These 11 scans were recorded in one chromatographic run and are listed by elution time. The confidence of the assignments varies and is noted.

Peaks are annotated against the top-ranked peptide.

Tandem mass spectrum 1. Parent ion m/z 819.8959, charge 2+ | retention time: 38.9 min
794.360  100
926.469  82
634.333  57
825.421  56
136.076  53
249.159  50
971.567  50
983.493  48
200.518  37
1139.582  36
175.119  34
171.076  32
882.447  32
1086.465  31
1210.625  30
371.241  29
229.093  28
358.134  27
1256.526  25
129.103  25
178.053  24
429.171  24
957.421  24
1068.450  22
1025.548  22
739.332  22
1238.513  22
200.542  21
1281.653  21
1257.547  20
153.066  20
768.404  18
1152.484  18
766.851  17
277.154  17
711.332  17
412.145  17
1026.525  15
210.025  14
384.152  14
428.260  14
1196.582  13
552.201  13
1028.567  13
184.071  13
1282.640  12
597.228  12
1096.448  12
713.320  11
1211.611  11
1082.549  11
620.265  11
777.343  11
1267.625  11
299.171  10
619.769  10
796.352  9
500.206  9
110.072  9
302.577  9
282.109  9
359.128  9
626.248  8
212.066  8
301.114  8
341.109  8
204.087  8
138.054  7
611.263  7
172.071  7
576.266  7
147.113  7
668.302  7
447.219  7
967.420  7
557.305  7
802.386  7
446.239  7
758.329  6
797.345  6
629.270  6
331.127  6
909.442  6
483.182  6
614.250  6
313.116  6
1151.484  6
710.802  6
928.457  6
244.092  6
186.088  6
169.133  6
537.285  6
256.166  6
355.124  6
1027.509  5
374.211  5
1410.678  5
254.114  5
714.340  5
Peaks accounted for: none
Leading candidate: no confident match

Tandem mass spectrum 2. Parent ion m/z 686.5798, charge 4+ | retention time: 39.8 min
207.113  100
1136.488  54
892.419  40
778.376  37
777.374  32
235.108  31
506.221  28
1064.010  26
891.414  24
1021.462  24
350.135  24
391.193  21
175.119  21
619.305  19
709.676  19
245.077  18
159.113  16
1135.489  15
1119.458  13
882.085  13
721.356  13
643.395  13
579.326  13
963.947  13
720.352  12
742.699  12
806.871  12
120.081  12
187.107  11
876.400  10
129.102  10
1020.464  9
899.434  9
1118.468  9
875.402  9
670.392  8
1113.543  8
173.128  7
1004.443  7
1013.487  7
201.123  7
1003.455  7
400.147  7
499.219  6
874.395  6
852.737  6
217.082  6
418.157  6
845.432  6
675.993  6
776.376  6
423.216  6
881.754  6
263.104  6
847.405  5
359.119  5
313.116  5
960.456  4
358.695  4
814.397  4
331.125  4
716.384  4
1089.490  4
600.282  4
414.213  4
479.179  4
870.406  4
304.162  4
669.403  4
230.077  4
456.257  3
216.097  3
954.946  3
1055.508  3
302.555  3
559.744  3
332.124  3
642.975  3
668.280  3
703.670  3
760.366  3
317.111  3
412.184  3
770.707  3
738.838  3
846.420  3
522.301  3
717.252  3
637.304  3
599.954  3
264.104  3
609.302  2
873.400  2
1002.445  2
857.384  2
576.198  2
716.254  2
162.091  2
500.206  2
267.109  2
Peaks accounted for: 175.119 = y1 +R; 522.301 = y4 +FIS; 579.326 = y5 +G; 716.384 = y6 +H; 358.695 = y6²⁺; 845.432 = y7 +E; 423.216 = y7²⁺; 960.456 = y8 +D; 1089.490 = y9 +E; 609.302 = y10²⁺ +K; 806.871 = y13²⁺ +HEE; 899.434 = y15²⁺ +GK; 599.954 = y15³⁺; 963.947 = y16²⁺ +E; 642.975 = y16³⁺; 1013.487 = y17²⁺ +V; 675.993 = y17³⁺; 1064.010 = y18²⁺ +T; 709.676 = y18³⁺; 1113.543 = y19²⁺ +V; 742.699 = y19³⁺; 776.376 = y20³⁺ +T; 814.397 = y21³⁺ +N; 852.737 = y22³⁺ +D; 881.754 = y23³⁺ +S; 187.107 = b2 +VS; 414.213 = y7-H2O²⁺; 954.946 = y16-H2O²⁺; 1055.508 = y18-NH3²⁺; 499.219 = b5-H2O; 500.206 = b5-NH3; 159.113 = a2; 313.116 = internal DNT-H2O; 317.111 = internal SDN; 331.125 = internal DNT; 418.157 = internal SDNT; 120.081 = imm. F; 882.085 = y23³⁺ M+1
Leading candidate: VSDNTVTVEGKHEEKEDEHGFISR with an M+1 precursor - 98%

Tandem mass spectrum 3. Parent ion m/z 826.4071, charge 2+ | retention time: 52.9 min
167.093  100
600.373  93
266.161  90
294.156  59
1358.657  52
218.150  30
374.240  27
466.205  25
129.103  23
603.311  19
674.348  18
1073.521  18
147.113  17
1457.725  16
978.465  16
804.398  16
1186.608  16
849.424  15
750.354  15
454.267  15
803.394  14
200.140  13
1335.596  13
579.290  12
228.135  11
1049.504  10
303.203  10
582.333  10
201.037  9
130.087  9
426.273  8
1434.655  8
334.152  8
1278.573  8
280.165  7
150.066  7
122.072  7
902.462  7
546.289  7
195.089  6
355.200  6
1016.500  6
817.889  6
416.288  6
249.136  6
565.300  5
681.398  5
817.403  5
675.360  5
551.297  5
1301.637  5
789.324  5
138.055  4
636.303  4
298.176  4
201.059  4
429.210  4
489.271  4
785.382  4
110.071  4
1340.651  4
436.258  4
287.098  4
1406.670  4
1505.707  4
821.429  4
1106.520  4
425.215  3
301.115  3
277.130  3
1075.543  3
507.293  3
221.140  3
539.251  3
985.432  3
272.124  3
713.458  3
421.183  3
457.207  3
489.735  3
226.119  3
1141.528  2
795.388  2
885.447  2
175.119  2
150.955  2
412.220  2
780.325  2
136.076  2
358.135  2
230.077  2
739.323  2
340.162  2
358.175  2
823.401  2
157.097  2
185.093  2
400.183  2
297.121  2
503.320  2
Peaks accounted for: 147.113 = y1 +K; 218.150 = y2 +A; 374.240 = y4 +GV; 489.271 = y5 +D; 546.289 = y6 +G; 603.311 = y7 +G; 674.348 = y8 +A; 803.394 = y9 +E; 902.462 = y10 +V; 1016.500 = y11 +N; 1073.521 = y12 +G; 1186.608 = y13 +L; 1301.637 = y14 +D; 1358.657 = y15 +G; 1457.725 = y16 +V; 294.156 = b2 +H[Carbamidomethyl]V; 466.205 = b4 +GD; 579.290 = b5 +L; 750.354 = b7 +GN; 849.424 = b8 +V; 425.215 = b8²⁺; 978.465 = b9 +E; 489.735 = b9²⁺; 1049.504 = b10 +A; 1106.520 = b11 +G; 1278.573 = b13 +GD; 1335.596 = b14 +G; 1434.655 = b15 +V; 1505.707 = b16 +A; 129.103 = y1-H2O; 130.087 = y1-NH3; 200.140 = y2-H2O; 785.382 = y9-H2O; 1340.651 = y15-H2O; 167.093 = a1; 266.161 = a2; 551.297 = a5; 821.429 = a8; 1406.670 = a15; 817.403 = p-H2O²⁺; 817.889 = p-NH3²⁺; 157.097 = internal VG; 228.135 = internal GVA; 230.077 = internal GGD; 272.124 = internal VGD; 287.098 = internal GGDG; 301.115 = internal AGGD; 400.183 = internal DLGN; 110.071 = imm. H
Leading candidate: H[Carbamidomethyl]VGDLGNVEAGGDGVAK - 85%; [Carbamidomethyl]-HVGDLGNVEAGGDGVAK - 5%

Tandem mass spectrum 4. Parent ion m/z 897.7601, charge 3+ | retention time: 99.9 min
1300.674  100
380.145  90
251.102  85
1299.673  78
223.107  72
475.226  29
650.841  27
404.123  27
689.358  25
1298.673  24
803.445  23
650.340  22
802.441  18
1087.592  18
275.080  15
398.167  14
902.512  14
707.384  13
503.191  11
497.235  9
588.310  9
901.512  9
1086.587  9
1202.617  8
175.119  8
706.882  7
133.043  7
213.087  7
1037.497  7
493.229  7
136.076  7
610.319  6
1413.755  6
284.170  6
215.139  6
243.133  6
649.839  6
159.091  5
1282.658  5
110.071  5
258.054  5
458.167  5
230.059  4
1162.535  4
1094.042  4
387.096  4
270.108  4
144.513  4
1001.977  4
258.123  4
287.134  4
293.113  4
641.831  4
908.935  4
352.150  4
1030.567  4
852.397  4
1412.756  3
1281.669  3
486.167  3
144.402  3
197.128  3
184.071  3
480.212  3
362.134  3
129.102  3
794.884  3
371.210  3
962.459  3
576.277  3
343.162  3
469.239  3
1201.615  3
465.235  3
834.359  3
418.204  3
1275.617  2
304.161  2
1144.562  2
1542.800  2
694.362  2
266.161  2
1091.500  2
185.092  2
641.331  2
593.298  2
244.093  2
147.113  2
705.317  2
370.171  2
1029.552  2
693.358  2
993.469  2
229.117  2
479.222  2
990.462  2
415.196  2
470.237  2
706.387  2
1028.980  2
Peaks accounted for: 147.113 = y1 +K; 284.170 = y2 +H; 576.277 = y4 +YE; 705.317 = y5 +E; 834.359 = y6 +E; 962.459 = y7 +K; 1091.500 = y8 +E; 1162.535 = y9 +A; 1275.617 = y10 +L; 794.884 = y13²⁺ +ANQ; 852.397 = y14²⁺ +D; 908.935 = y15²⁺ +L; 1001.977 = y16²⁺ +W; 1037.497 = y17²⁺ +A; 1094.042 = y18²⁺ +I; 275.080 = b2 +C[Carbamidomethyl]N; 404.123 = b3 +E; 503.191 = b4 +V; 129.102 = y1-H2O; 266.161 = y2-H2O; 993.469 = y16-NH3²⁺; 1028.980 = y17-NH3²⁺; 258.054 = b2-NH3; 387.096 = b3-NH3; 486.167 = b4-NH3; 133.043 = a1; 110.071 = imm. H; 136.076 = imm. Y; 159.091 = imm. W
Leading candidate: C[Carbamidomethyl]NEVIAWLDANQLAEKEEYEHK with an M+2 precursor - 90%

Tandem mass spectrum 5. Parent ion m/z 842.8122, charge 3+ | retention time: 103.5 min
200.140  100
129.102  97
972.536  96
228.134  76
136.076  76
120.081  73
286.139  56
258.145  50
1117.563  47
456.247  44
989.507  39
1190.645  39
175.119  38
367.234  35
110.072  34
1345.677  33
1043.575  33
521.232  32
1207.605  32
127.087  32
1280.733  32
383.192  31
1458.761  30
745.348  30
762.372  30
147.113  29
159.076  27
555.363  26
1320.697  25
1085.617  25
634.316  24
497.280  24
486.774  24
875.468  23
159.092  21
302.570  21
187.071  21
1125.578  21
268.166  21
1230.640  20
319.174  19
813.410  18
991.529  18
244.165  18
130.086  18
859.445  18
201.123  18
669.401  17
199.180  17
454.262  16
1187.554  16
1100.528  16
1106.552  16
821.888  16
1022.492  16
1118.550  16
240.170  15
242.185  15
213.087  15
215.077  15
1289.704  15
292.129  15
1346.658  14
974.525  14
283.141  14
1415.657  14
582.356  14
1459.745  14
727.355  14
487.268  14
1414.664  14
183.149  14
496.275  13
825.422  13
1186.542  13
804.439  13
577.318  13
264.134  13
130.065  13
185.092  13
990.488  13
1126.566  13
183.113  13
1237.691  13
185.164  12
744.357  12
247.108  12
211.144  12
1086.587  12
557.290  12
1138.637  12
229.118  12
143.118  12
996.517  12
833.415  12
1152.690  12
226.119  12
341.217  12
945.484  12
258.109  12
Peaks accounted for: 147.113 = y1 +K; 577.318 = y5; 804.439 = y7 +NI; 875.468 = y8 +A; 972.536 = y9 +P; 486.774 = y9²⁺; 1043.575 = y10 +A; 1190.645 = y11 +F; 1289.704 = y12 +V; 286.139 = b2 +[Carbamidomethyl]-VE; 1138.637 = b11; 1237.691 = b12 +V; 130.086 = y1-NH3; 129.102 = a1; 258.145 = a2; 283.141 = internal PAN; 454.262 = internal PGTVV; 120.081 = imm. F
Leading candidate: [Carbamidomethyl]-VETGVLKPGTVVVFAPANITTEVK - 25%; VE[Carbamidomethyl]TGVLKPGTVVVFAPANITTEVK - 10%; other - 65%

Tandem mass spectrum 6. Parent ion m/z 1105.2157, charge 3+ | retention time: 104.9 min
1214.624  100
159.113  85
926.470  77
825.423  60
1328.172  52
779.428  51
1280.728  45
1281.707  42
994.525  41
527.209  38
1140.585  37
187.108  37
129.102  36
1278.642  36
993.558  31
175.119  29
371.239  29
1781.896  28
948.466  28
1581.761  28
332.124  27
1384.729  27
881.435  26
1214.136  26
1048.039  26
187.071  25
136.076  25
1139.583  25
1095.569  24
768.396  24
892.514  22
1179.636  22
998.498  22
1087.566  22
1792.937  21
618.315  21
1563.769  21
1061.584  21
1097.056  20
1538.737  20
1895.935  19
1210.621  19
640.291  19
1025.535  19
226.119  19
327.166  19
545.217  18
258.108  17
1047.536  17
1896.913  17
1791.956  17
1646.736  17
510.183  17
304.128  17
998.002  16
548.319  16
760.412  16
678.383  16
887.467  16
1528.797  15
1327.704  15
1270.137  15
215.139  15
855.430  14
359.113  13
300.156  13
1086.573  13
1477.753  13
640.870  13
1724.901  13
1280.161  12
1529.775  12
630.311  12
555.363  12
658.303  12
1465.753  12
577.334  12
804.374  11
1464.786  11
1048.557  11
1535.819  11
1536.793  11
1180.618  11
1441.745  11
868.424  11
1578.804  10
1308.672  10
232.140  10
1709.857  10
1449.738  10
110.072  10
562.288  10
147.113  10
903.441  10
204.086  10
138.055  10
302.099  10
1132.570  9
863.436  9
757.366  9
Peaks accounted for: 175.119 = y1 +R; 371.239 = y3 +PV; 768.396 = y7; 825.423 = y8 +G; 926.470 = y9 +T; 1025.535 = y10 +V; 1139.583 = y11 +N; 1210.621 = y12 +A; 1581.761 = y16; 1709.857 = y17 +K; 855.430 = y17²⁺; 1895.935 = y19 +GE; 948.466 = y19²⁺; 998.002 = y20²⁺ +V; 1047.536 = y21²⁺ +V; 1097.056 = y22²⁺ +V; 1140.585 = y23²⁺ +S; 1214.136 = y24²⁺ +F; 1278.642 = y25²⁺ +E; 1328.172 = y26²⁺ +V; 1384.729 = y27²⁺ +I; 1477.753 = y29²⁺ +GE; 1563.769 = y31²⁺ +GD; 187.108 = b2 +SV; 545.217 = b6; 658.303 = b7 +I; 757.366 = b8 +V; 327.166 = y6-H2O²⁺; 1270.137 = y25-NH3²⁺; 226.119 = b3-H2O; 527.209 = b6-H2O; 640.291 = b7-H2O; 159.113 = a2; 630.311 = a7; 187.071 = internal GE; 300.156 = internal GEI; 302.099 = internal DGE; 998.498 = y20²⁺ M+1; 1048.039 = y21²⁺ M+1
Leading candidate: SVGDGEIVEFSVVVGEKGNEAANVTGPNGEPVR with an M+1 precursor - 99%

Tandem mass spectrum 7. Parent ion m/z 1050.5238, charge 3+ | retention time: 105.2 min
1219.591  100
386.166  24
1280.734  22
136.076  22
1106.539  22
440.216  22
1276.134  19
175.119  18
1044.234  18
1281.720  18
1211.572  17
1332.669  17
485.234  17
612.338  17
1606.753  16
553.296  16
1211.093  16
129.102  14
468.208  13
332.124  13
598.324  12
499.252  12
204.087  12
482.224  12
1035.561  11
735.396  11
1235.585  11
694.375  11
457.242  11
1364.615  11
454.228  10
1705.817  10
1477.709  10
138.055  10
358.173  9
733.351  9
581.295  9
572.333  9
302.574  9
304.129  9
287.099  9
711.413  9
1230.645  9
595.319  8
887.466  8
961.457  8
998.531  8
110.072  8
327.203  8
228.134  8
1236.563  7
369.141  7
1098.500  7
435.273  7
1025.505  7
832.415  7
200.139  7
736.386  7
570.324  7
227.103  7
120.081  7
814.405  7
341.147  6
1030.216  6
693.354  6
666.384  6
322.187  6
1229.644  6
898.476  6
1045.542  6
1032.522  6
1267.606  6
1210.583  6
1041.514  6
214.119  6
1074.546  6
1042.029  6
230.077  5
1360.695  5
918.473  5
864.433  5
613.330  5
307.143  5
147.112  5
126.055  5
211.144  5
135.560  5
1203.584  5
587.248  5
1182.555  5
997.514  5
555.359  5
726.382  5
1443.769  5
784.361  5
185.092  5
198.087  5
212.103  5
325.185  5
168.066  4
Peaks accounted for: 175.119 = y1 +R; 322.187 = y2 +F; 435.273 = y3 +L; 572.333 = y4 +H; 735.396 = y5 +Y; 864.433 = y6 +E; 1106.539 = y8 +NQ; 1235.585 = y9 +E; 1364.615 = y10 +E; 1477.709 = y11 +L; 1606.753 = y12 +E; 1705.817 = y13 +V; 1219.591 = y20²⁺; 1276.134 = y21²⁺ +L; 1332.669 = y22²⁺ +L; 386.166 = b4; 485.234 = b5 +V; 598.324 = b6 +L; 711.413 = b7 +L; 1443.769 = b14; 1210.583 = y20-H2O²⁺; 1211.093 = y20-NH3²⁺; 1267.606 = y21-NH3²⁺; 369.141 = b4-NH3; 468.208 = b5-NH3; 581.295 = b6-NH3; 694.375 = b7-NH3; 129.102 = a2; 358.173 = a4; 457.242 = a5; 570.324 = a6; 211.144 = internal LP; 214.119 = internal NV; 227.103 = internal PE; 230.077 = internal DN; 287.099 = internal GDN; 327.203 = internal NVL; 110.072 = imm. H; 120.081 = imm. F; 136.076 = imm. Y
Leading candidate: VGDNVLLPEYGGTKVELEENQEYHLFR with an M+1 precursor - 99%

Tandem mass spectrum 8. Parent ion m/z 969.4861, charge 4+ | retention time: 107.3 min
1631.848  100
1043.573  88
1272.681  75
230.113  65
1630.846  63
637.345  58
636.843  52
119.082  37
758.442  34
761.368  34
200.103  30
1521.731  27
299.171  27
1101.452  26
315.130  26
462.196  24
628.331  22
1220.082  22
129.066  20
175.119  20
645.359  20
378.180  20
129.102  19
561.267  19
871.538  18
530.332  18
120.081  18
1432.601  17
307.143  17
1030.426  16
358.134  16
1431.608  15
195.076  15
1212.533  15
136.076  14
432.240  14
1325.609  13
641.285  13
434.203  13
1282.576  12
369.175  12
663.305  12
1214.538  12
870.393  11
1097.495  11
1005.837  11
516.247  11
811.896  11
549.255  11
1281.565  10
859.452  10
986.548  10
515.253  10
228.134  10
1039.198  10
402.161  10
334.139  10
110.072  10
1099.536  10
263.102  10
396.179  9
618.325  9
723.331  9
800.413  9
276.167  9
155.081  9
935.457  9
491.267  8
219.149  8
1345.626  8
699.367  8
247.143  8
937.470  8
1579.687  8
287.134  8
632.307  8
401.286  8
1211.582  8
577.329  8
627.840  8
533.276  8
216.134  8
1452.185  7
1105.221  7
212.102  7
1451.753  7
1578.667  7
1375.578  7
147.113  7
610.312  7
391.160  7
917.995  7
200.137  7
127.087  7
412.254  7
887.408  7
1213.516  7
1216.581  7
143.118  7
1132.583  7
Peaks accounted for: 147.113 = y1 +K; 307.143 = y2 +C[Carbamidomethyl]; 378.180 = y3 +A; 491.267 = y4 +I; 628.331 = y5 +H; 699.367 = y6 +A; 800.413 = y7 +T; 937.470 = y8 +H; 1097.495 = y9 +C[Carbamidomethyl]; 549.255 = y9²⁺; 1212.533 = y10 +D; 1325.609 = y11 +L; 663.305 = y11²⁺; 1521.731 = y13 +PV; 761.368 = y13²⁺; 811.896 = y14²⁺ +T; 1220.082 = y22²⁺; 1345.626 = y24²⁺ +NH; 1005.837 = y27³⁺ +IVL; 1105.221 = y30³⁺ +AQV; 129.066 = b2 +GA; 200.103 = b3 +A; 315.130 = b4 +D; 462.196 = b5 +F; 561.267 = b6 +V; 632.307 = b7 +A; 859.452 = b17²⁺; 129.102 = y1-H2O; 1211.582 = y22-NH3²⁺; 287.134 = a4; 434.203 = a5; 299.171 = internal VAQ; 334.139 = internal ADF; 412.254 = internal AQVI; 110.072 = imm. H; 120.081 = imm. F; 136.076 = imm. Y
Leading candidate: GAADFVAQVIVLNHPGQISNGYTPVLDC[Carbamidomethyl]HTAHIAC[Carbamidomethyl]K with an M+1 precursor - 98%

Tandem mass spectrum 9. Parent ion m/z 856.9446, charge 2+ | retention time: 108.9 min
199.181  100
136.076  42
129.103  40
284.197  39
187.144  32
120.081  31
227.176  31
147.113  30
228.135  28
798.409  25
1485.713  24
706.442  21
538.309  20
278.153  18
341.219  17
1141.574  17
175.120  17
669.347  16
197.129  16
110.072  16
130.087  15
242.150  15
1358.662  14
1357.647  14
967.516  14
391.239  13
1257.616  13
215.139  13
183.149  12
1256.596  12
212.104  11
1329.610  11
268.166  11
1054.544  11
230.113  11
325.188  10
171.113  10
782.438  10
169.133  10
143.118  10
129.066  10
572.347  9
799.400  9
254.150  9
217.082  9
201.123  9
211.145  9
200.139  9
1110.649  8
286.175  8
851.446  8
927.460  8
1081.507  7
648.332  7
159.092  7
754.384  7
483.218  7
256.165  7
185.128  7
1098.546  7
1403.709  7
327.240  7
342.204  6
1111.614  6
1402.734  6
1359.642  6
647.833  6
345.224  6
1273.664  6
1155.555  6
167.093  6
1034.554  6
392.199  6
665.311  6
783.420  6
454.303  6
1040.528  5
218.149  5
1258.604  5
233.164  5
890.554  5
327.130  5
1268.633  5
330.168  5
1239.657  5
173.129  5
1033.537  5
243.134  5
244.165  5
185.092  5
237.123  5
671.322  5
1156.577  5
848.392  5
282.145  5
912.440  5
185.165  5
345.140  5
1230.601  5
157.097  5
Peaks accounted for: 147.113 = y1 +K; 278.153 = y2 +M; 391.239 = y3 +L; 538.309 = y4 +F; 669.347 = y5 +M; 782.438 = y6 +L; 967.516 = y8 +GQ; 1054.544 = y9 +S; 1141.574 = y10 +S; 1256.596 = y11 +D; 1357.647 = y12 +T; 1485.713 = y14 +GA; 227.176 = b2 +II; 284.197 = b3 +G; 129.103 = y1-H2O; 130.087 = y1-NH3; 912.440 = b10-H2O; 1156.577 = b12-H2O; 199.181 = a2; 212.104 = internal GAT-H2O; 230.113 = internal GAT; 242.150 = internal IGA; 345.140 = internal GATD; 392.199 = internal LMF; 120.081 = imm. F
Leading candidate: IIGATDSSGQLMFLMK with an M+1 precursor - 99%

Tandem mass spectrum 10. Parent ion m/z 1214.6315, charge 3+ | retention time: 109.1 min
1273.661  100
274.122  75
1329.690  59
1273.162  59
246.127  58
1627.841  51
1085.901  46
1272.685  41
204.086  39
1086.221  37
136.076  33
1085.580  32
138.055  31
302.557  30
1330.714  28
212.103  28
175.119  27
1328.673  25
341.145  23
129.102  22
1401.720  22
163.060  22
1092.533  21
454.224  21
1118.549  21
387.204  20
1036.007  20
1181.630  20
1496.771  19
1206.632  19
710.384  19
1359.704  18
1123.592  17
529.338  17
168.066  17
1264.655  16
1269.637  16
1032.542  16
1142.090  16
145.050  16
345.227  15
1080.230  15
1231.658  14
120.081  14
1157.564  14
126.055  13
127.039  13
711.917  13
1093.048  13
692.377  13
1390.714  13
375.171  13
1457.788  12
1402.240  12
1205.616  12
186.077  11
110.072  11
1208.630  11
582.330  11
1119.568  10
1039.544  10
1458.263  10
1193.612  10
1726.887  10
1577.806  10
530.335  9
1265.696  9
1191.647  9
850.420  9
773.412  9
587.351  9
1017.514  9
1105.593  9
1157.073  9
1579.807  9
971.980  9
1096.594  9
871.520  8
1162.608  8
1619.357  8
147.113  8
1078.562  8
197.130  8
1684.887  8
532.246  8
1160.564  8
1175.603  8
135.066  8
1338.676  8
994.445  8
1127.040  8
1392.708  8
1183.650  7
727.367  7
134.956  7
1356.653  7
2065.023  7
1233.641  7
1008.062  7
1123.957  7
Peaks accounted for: 175.119 = y1 +R; 345.227 = y3 +GI; 587.351 = y5 +LE; 1017.514 = y9; 1118.549 = y10 +T; 1231.658 = y11 +L; 1359.704 = y12 +Q; 1496.771 = y13 +H; 1726.887 = y15 +VM; 1032.542 = y18²⁺ +SHL; 1273.162 = y23²⁺; 1457.788 = y26²⁺ +LKQ; 1627.841 = y29²⁺ +PNE; 274.122 = b2 +C[Carbamidomethyl]I; 387.204 = b3 +I; 1096.594 = b9; 1193.612 = b10 +P; 1577.806 = b14; 1205.616 = b21²⁺; 1392.708 = b24²⁺ +LTC[Carbamidomethyl]; 1264.655 = y23-NH3²⁺; 1328.673 = y24-NH3²⁺; 1619.357 = y29-NH3²⁺; 1078.562 = b9-H2O; 1175.603 = b10-H2O; 1233.641 = b11-NH3; 246.127 = a2; 1208.630 = p-NH3³⁺; 341.145 = internal PNE; 375.171 = internal LTC[Carbamidomethyl]; 710.384 = internal PNELKQ; 110.072 = imm. H; 1273.661 = y23²⁺ M+1
Leading candidate: C[Carbamidomethyl]IIPNELKQPGVIDSHLVMHQLTC[Carbamidomethyl]NGVLEGIR with an M+1 precursor - 99%

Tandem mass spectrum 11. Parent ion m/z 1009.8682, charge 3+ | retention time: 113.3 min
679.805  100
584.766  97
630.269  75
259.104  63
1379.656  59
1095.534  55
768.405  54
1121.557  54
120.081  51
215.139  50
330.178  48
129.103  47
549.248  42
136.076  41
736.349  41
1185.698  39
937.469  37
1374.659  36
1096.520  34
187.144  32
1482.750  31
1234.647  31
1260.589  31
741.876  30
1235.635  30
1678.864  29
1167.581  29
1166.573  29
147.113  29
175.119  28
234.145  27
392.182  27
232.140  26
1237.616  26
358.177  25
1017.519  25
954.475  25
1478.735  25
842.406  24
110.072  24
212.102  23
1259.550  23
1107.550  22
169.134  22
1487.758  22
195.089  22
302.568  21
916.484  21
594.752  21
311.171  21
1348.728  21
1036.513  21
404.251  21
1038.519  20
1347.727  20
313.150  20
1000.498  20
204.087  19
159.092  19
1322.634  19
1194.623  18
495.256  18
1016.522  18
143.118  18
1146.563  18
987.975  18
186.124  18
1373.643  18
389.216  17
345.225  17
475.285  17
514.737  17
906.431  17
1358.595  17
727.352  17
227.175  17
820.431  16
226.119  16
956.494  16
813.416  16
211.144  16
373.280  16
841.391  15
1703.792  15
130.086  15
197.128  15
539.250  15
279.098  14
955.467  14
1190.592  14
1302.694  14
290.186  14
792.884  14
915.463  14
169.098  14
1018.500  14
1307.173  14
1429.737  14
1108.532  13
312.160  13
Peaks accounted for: 147.113 = y1 +K; 389.216 = y4 +AGN; 727.352 = y8; 841.391 = y9 +N; 954.475 = y10 +I; 1167.581 = y12 +NV; 1482.750 = y15 +PAF; 741.876 = y15²⁺; 1678.864 = y17 +PV; 311.171 = b6²⁺; 1121.557 = b11; 1234.647 = b12 +I; 1347.727 = b13 +L; 129.103 = y1-H2O; 130.086 = y1-NH3; 1036.513 = y11-NH3; 1194.623 = y24-NH3²⁺; 110.072 = imm. H; 120.081 = imm. F; 1348.728 = b13 M+1
Leading candidate: HLADLAGNTDIILPVPAFNVINGGSHAGNK with an M+2 precursor - 90%

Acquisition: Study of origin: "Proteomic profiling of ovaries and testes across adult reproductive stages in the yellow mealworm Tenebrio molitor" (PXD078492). The origin of the sample is Tenebrio molitor. The study profiles the proteomes of adult yellow mealworm gonads to follow reproductive ageing. Ovaries and testes were taken from one eclosion cohort at 1, 20 and 50 days after eclosion: newly emerged adults, peak oviposition and post-peak. Gonad proteins digested to peptides; EASY-nLC 1200 with C18 trap and 15 cm analytical column, 120-min gradient, Q Exactive HF, data-dependent acquisition. The sample: material: ovary; time: 1 days post-eclosion. The protease here was trypsin. Acquisition: HCD on Q Exactive HF.